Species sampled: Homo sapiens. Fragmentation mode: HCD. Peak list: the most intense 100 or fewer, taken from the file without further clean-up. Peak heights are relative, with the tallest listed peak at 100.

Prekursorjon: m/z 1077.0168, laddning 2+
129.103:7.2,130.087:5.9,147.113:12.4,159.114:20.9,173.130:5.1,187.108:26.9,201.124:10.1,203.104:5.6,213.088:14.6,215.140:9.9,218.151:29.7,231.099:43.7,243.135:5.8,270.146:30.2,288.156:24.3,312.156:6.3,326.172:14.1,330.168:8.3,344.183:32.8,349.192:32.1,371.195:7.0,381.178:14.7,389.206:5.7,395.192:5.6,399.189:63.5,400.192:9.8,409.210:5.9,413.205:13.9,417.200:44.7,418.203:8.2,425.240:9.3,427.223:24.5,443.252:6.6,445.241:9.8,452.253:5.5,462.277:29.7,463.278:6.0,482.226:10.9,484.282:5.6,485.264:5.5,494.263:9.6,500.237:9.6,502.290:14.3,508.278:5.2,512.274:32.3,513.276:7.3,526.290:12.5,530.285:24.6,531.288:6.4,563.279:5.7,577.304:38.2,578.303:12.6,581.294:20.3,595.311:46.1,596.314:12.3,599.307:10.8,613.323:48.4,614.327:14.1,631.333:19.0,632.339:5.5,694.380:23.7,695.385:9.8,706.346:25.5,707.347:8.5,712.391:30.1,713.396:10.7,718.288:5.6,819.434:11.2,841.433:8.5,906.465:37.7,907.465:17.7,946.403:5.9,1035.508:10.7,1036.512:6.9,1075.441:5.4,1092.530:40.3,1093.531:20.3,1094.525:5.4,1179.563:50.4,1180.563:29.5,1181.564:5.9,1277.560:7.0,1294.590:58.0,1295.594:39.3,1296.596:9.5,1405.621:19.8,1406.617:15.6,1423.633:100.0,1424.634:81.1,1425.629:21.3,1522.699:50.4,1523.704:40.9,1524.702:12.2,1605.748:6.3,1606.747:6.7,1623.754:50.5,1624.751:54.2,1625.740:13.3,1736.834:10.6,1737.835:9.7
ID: SVTELTVEDSGESLEDLMAK (confidence 0.99)
Modified residues: none | Elemental formula: C89H149N21O38S | Bond coverage: 18 of 19
Fragment annotation: 129.103 y1-H2O, 130.087 y1-NH3, 147.113 y1, 159.114 a2, 187.108 b2, 201.124 y2-NH3, 203.104 int. TE-CO, 213.088 int. TE-H2O, 215.140 int. LT, 218.151 y2, 231.099 int. TE, 243.135 int. EL, 270.146 b3-H2O, 288.156 b3, 312.156 int. VTE-H2O, 326.172 int. TEL-H2O, 330.168 int. VTE, 344.183 int. TEL, 349.192 y3, 389.206 a4, 399.189 b4-H2O, 400.192 b4-H2O isotope, 417.200 b4, 418.203 b4 isotope, 443.252 int. VTEL, 462.277 y4, 463.278 y4 isotope, 502.290 a5, 512.274 b5-H2O, 513.276 b5-H2O isotope, 530.285 b5, 531.288 b5 isotope, 577.304 y5, 578.303 y5 isotope, 613.323 b6-H2O, 614.327 b6-H2O isotope, 631.333 b6, 632.339 b6 isotope, 706.346 y6, 707.347 y6 isotope, 712.391 b7-H2O, 713.396 b7-H2O isotope, 819.434 y7, 841.433 b8-H2O, 906.465 y8, 907.465 y8 isotope, 1035.508 y9, 1036.512 y9 isotope, 1092.530 y10, 1093.531 y10 isotope, 1094.525 y10 2nd isotope, 1179.563 y11, 1180.563 y11 isotope, 1181.564 y11 2nd isotope, 1277.560 y12-NH3, 1294.590 y12, 1295.594 y12 isotope, 1296.596 y12 2nd isotope, 1405.621 y13-H2O, 1406.617 y13-H2O isotope, 1423.633 y13, 1424.634 y13 isotope, 1425.629 y13 2nd isotope, 1522.699 y14, 1523.704 y14 isotope, 1524.702 y14 2nd isotope, 1605.748 y15-H2O, 1606.747 y15-H2O isotope, 1623.754 y15, 1624.751 y15 isotope, 1736.834 y16, 1737.835 y16 isotope